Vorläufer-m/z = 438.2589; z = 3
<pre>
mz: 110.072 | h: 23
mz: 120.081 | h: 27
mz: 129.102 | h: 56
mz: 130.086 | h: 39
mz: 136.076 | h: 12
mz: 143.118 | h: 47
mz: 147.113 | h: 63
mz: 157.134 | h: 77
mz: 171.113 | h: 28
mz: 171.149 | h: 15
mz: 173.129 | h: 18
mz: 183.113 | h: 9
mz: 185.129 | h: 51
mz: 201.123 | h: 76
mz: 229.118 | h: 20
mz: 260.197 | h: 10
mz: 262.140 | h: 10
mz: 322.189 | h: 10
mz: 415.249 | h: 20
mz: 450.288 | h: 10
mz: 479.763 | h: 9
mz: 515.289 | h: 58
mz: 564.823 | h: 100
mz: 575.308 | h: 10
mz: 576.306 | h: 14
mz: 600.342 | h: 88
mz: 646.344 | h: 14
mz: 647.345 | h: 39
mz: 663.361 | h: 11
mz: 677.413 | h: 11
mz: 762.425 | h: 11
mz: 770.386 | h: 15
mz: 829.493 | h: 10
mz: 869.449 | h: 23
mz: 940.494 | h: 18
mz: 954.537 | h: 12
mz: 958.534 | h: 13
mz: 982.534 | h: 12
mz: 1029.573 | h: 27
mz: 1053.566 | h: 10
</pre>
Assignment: LAVAEVRAENLK (99%)
Mods: none
Calculated mass: 1311.7510 Da
Mass error: +2.9 ppm
Matched intensity: 70%
Bond coverage: 7 of 11
Protein match: Nucleoprotein TPR (Tpr, F6ZDS4)
Stretches of unproven order: V6-N10
Annotated peaks: 129.10 y1-H2O+, 130.09 y1-NH3+, 143.12 internal AV-CO, 147.11 y1+, 157.13 a2+, 171.11 internal AV, 185.13 b2+, 201.12 internal EV-CO, 229.12 internal EV, 260.20 y2+, 415.25 y7++, 515.29 y9++, 564.82 y10++, 600.34 y11++, 829.49 y7+, 958.53 y8+, 1029.57 y9+, 1053.57 b10+

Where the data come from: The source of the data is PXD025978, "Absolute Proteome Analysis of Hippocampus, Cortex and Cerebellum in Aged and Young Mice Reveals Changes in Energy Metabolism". Species: Mus musculus. Recorded for this sample: strain: C57BL/10J; extract: SDS lysate, MED FASP LysC and trypsin digest. Proteins were cut into peptides with trypsin. Setup: Q Exactive HF, HCD.